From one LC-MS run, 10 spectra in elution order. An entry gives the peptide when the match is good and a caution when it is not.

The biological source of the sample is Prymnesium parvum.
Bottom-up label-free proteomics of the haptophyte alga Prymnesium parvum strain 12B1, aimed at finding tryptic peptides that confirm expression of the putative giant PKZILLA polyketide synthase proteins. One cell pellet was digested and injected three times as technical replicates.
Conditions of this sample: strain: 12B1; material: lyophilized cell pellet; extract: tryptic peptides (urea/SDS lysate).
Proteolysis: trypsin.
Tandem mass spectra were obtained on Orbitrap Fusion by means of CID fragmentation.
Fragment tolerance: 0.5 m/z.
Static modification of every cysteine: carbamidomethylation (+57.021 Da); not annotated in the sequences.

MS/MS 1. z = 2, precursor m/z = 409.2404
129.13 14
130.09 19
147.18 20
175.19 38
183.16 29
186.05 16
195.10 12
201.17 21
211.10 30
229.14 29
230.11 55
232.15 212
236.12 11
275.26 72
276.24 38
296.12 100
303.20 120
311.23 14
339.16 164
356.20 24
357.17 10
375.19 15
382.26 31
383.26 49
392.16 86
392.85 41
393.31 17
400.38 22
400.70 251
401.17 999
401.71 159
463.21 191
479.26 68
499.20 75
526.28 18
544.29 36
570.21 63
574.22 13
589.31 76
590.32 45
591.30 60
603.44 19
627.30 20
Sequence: no peptide assigned
Neutral mass: 816.466 Da

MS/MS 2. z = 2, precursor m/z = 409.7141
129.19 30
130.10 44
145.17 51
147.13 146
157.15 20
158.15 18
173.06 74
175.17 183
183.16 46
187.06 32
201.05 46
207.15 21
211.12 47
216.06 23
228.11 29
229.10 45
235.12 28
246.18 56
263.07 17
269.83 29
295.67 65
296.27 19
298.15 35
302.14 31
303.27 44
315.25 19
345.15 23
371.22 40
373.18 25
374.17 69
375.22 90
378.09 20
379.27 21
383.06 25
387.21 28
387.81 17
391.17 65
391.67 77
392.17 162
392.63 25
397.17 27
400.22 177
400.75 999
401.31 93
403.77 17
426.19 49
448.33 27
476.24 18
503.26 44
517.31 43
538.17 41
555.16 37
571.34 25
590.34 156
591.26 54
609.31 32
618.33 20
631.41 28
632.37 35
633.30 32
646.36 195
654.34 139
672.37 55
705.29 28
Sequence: EVSQEVK, 95%
Chemical formula: C34H59N9O14
Neutral mass: 817.414 Da
Order not shown by the fragments: E1-V2
Assignments:
129.19 30 ?
130.10 44 y1-17
145.17 51 ?
147.13 146 y1
157.15 20 ?
158.15 18 ?
173.06 74 ?
175.17 183 ?
183.16 46 ?
187.06 32 ?
201.05 46 a2
207.15 21 ?
211.12 47 b2-18
216.06 23 ?
228.11 29 ?
229.10 45 b2
235.12 28 ?
246.18 56 y2
263.07 17 ?
269.83 29 ?
295.67 65 ?
296.27 19 ?
298.15 35 b3-18
302.14 31 ?
303.27 44 ?
315.25 19 ?
345.15 23 ?
371.22 40 ?
373.18 25 ?
374.17 69 ?
375.22 90 y3
378.09 20 ?
379.27 21 ?
383.06 25 ?
387.21 28 ?
387.81 17 ?
391.17 65 ?
391.67 77 ?
392.17 162 ?
392.63 25 ?
397.17 27 ?
400.22 177 ?
400.75 999 p-18^2
401.31 93 ?
403.77 17 ?
426.19 49 b4-18
448.33 27 ?
476.24 18 ?
503.26 44 y4
517.31 43 ?
538.17 41 ?
555.16 37 b5-18
571.34 25 ?
590.34 156 y5
591.26 54 y5 M+1
609.31 32 ?
618.33 20 ?
631.41 28 ?
632.37 35 ?
633.30 32 ?
646.36 195 ?
654.34 139 b6-18
672.37 55 ?
705.29 28 ?

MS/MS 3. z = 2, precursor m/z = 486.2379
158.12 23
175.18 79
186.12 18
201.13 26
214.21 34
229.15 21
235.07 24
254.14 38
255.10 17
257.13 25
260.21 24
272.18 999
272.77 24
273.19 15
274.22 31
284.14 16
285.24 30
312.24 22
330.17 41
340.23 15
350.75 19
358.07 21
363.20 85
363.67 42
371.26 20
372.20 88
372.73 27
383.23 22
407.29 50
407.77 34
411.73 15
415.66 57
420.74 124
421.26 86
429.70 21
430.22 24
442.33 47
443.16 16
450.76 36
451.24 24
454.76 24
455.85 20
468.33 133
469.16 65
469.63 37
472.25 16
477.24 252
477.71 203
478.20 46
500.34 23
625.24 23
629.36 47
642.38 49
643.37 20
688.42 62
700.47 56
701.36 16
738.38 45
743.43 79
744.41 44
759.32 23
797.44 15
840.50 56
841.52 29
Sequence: MPTGTTAHR, 80%; or something else, 20%
Neutral mass: 970.461 Da
Assignments:
158.12 23 y1-17
175.18 79 y1
186.12 18 ?
201.13 26 a2
214.21 34 ?
229.15 21 b2
235.07 24 ?
254.14 38 ?
255.10 17 ?
257.13 25 ?
260.21 24 ?
272.18 999 ?
272.77 24 ?
273.19 15 ?
274.22 31 ?
284.14 16 ?
285.24 30 ?
312.24 22 ?
330.17 41 b3
340.23 15 ?
350.75 19 ?
358.07 21 ?
363.20 85 y7-18^2
363.67 42 ?
371.26 20 ?
372.20 88 y7^2
372.73 27 ?
383.23 22 y3
407.29 50 ?
407.77 34 ?
411.73 15 ?
415.66 57 ?
420.74 124 y8^2
421.26 86 ?
429.70 21 ?
430.22 24 ?
442.33 47 ?
443.16 16 ?
450.76 36 ?
451.24 24 ?
454.76 24 ?
455.85 20 ?
468.33 133 ?
469.16 65 ?
469.63 37 ?
472.25 16 ?
477.24 252 p-18^2
477.71 203 ?
478.20 46 ?
500.34 23 ?
625.24 23 ?
629.36 47 ?
642.38 49 ?
643.37 20 ?
688.42 62 ?
700.47 56 ?
701.36 16 ?
738.38 45 ?
743.43 79 y7
744.41 44 y7 M+1
759.32 23 ?
797.44 15 b8
840.50 56 y8
841.52 29 y8 M+1

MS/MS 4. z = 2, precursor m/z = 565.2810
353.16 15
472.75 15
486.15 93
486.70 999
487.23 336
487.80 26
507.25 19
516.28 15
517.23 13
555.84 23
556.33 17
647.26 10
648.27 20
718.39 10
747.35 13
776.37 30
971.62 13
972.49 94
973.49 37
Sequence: none found
Neutral mass: 1128.547 Da

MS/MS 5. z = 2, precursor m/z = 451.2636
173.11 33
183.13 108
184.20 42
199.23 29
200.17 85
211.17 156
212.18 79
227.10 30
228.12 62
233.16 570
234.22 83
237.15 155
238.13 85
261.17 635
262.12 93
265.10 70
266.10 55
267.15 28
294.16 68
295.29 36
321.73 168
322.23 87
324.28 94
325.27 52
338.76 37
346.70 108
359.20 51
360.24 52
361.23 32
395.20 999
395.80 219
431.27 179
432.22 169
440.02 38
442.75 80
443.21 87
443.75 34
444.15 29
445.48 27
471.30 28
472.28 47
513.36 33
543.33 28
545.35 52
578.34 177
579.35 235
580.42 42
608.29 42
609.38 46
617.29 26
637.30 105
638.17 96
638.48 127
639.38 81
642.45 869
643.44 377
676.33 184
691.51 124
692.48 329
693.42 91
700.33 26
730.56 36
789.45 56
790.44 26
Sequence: no reliable match
Neutral mass: 900.513 Da

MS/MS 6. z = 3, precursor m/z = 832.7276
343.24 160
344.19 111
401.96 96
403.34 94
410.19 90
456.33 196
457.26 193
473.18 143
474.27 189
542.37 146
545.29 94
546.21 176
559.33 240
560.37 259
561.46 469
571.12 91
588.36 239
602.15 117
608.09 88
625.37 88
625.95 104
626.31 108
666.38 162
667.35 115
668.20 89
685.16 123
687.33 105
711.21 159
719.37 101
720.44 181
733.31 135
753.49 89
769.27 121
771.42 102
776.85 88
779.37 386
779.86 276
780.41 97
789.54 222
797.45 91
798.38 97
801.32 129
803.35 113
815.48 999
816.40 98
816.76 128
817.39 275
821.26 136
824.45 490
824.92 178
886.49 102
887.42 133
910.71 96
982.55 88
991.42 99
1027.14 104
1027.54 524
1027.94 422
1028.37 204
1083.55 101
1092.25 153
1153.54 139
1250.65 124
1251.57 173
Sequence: no reliable match
Neutral mass: 2495.161 Da

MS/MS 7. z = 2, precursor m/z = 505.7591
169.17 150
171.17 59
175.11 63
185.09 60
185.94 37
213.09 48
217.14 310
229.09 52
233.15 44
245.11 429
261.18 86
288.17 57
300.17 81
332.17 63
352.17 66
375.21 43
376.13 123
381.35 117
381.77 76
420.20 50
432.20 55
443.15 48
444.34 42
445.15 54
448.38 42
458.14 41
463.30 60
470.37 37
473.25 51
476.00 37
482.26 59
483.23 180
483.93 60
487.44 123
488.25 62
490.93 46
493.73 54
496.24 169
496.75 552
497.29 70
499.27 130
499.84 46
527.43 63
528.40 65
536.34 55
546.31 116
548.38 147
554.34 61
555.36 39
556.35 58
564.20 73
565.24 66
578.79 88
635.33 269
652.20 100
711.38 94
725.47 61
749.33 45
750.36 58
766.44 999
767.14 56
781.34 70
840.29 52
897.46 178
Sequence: IMMSPYIR, 90%
Chemical formula: C45H75N11O11S2
Neutral mass: 1009.504 Da
Order not shown by the fragments: P5-Y6
Assignments:
169.17 150 ?
171.17 59 ?
175.11 63 y1
185.09 60 ?
185.94 37 ?
213.09 48 ?
217.14 310 a2
229.09 52 ?
233.15 44 ?
245.11 429 b2
261.18 86 ?
288.17 57 y2
300.17 81 ?
332.17 63 ?
352.17 66 ?
375.21 43 ?
376.13 123 b3
381.35 117 ?
381.77 76 ?
420.20 50 ?
432.20 55 ?
443.15 48 ?
444.34 42 ?
445.15 54 b4-18
448.38 42 ?
458.14 41 ?
463.30 60 b4
470.37 37 ?
473.25 51 ?
476.00 37 ?
482.26 59 ?
483.23 180 ?
483.93 60 ?
487.44 123 ?
488.25 62 ?
490.93 46 ?
493.73 54 ?
496.24 169 ?
496.75 552 p-18^2
497.29 70 ?
499.27 130 ?
499.84 46 ?
527.43 63 ?
528.40 65 ?
536.34 55 ?
546.31 116 ?
548.38 147 y4
554.34 61 ?
555.36 39 ?
556.35 58 ?
564.20 73 ?
565.24 66 ?
578.79 88 ?
635.33 269 y5
652.20 100 ?
711.38 94 ?
725.47 61 ?
749.33 45 y6-17
750.36 58 ?
766.44 999 y6
767.14 56 ?
781.34 70 ?
840.29 52 ?
897.46 178 y7

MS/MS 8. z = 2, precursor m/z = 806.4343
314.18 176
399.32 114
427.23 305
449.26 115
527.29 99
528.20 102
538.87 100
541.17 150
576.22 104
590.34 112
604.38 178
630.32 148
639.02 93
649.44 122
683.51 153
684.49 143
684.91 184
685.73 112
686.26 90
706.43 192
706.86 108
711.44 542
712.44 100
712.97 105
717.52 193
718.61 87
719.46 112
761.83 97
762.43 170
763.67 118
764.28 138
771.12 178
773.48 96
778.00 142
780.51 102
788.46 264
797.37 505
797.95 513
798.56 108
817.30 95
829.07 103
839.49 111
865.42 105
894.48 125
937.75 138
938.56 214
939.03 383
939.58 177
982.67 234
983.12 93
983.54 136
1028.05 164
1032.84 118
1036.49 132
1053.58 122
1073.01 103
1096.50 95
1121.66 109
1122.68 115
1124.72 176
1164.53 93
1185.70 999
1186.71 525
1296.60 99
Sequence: no peptide assigned
Neutral mass: 1610.854 Da

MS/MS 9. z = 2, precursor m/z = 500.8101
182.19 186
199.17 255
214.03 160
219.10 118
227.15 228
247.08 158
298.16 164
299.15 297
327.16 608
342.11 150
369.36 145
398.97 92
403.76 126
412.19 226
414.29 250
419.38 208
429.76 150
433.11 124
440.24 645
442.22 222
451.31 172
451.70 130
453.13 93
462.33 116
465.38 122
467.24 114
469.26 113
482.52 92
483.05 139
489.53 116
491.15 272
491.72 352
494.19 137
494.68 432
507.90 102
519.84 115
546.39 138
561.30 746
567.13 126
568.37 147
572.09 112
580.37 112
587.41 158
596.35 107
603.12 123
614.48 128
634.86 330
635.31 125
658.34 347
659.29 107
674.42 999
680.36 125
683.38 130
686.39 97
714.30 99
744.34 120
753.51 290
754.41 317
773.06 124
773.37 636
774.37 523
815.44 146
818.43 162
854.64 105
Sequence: AAAILFPGIK, 95%
Chemical formula: C49H81N11O11
Neutral mass: 999.606 Da
Order not shown by the fragments: P7-K10
Assignments:
182.19 186 ?
199.17 255 ?
214.03 160 b3
219.10 118 ?
227.15 228 ?
247.08 158 ?
298.16 164 ?
299.15 297 a4 or y3-18
327.16 608 b4
342.11 150 ?
369.36 145 ?
398.97 92 ?
403.76 126 ?
412.19 226 ?
414.29 250 y4
419.38 208 ?
429.76 150 y8^2
433.11 124 ?
440.24 645 b5
442.22 222 ?
451.31 172 ?
451.70 130 ?
453.13 93 ?
462.33 116 ?
465.38 122 y9^2
467.24 114 ?
469.26 113 ?
482.52 92 ?
483.05 139 ?
489.53 116 ?
491.15 272 ?
491.72 352 p-18^2
494.19 137 ?
494.68 432 ?
507.90 102 ?
519.84 115 ?
546.39 138 ?
561.30 746 y5
567.13 126 ?
568.37 147 ?
572.09 112 ?
580.37 112 ?
587.41 158 b6
596.35 107 ?
603.12 123 ?
614.48 128 ?
634.86 330 ?
635.31 125 ?
658.34 347 ?
659.29 107 ?
674.42 999 y6
680.36 125 ?
683.38 130 ?
686.39 97 ?
714.30 99 ?
744.34 120 ?
753.51 290 ?
754.41 317 ?
773.06 124 ?
773.37 636 ?
774.37 523 ?
815.44 146 ?
818.43 162 ?
854.64 105 ?

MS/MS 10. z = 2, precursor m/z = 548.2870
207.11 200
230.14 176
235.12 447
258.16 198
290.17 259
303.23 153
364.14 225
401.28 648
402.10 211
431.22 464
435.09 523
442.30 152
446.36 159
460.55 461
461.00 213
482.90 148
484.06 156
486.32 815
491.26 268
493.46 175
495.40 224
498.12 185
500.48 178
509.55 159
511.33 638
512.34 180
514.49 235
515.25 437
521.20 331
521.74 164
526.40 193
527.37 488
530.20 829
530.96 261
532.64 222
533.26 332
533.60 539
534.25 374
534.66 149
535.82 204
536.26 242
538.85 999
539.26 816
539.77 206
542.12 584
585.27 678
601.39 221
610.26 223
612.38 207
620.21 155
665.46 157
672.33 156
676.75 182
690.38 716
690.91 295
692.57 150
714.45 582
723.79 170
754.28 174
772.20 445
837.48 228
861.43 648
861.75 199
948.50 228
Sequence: FSFEVPLEK, 90%
Chemical formula: C53H78N10O15
Neutral mass: 1094.559 Da
Order not shown by the fragments: P6-K9
Assignments:
207.11 200 a2
230.14 176 ?
235.12 447 b2
258.16 198 y2-18
290.17 259 ?
303.23 153 ?
364.14 225 b3-18
401.28 648 ?
402.10 211 ?
431.22 464 y7^2
435.09 523 ?
442.30 152 ?
446.36 159 ?
460.55 461 ?
461.00 213 ?
482.90 148 ?
484.06 156 ?
486.32 815 y4
491.26 268 ?
493.46 175 ?
495.40 224 ?
498.12 185 ?
500.48 178 ?
509.55 159 ?
511.33 638 b4
512.34 180 b4 M+1
514.49 235 ?
515.25 437 ?
521.20 331 ?
521.74 164 ?
526.40 193 ?
527.37 488 ?
530.20 829 ?
530.96 261 ?
532.64 222 ?
533.26 332 ?
533.60 539 ?
534.25 374 ?
534.66 149 ?
535.82 204 ?
536.26 242 ?
538.85 999 ?
539.26 816 p-18^2
539.77 206 ?
542.12 584 ?
585.27 678 y5
601.39 221 ?
610.26 223 b5
612.38 207 ?
620.21 155 ?
665.46 157 ?
672.33 156 ?
676.75 182 ?
690.38 716 ?
690.91 295 ?
692.57 150 ?
714.45 582 y6
723.79 170 ?
754.28 174 ?
772.20 445 ?
837.48 228 ?
861.43 648 y7
861.75 199 ?
948.50 228 y8